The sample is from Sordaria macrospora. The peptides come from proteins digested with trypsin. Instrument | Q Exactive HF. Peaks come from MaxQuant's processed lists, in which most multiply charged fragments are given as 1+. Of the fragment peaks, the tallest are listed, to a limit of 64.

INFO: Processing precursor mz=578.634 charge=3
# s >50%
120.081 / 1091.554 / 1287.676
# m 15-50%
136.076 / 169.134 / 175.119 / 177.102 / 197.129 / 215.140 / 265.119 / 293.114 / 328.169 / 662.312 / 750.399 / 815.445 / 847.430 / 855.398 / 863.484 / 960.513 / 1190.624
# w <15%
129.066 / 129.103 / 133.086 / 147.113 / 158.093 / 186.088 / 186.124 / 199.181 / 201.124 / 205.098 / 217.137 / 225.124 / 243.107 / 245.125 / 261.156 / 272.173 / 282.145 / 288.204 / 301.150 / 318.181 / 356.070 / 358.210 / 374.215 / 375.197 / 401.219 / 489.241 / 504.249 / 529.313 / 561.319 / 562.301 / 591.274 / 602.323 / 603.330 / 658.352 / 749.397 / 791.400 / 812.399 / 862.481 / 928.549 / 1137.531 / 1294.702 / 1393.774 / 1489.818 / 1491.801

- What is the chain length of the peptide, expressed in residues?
  Peptide length = 17 residues.

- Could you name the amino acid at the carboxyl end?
  Lysine, symbol K.

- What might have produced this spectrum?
  EIGFPVMIK[Carbamidomethyl]ASEGGGGK
Reliability: fairly confident, 90%

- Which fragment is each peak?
  1287.676,y13
1091.554,y11
120.081,imm F
215.140,a2
197.129,PV internal
847.430,y9
169.134,PV-CO internal
662.312,y8
960.513,y10
1190.624,y12
328.169,PVM internal
177.102,GF-CO internal
591.274,y7
301.150,y4-NH3
225.124,b2-H2O
375.197,y5
129.103,y1-H2O
401.219,GFPV internal
186.124,y2-H2O
318.181,y4
147.113,y1
261.156,y3
282.145,b3-H2O
205.098,GF internal

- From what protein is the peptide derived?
  Biotin carboxylase (SMACR_09567, A0A8S8ZG96), residues 236 to 252.

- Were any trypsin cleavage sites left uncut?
  None present.

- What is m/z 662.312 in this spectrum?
  The peak at m/z 662.312 comes from y8, that is, the last 8 residues (ASEGGGGK), charge 1+.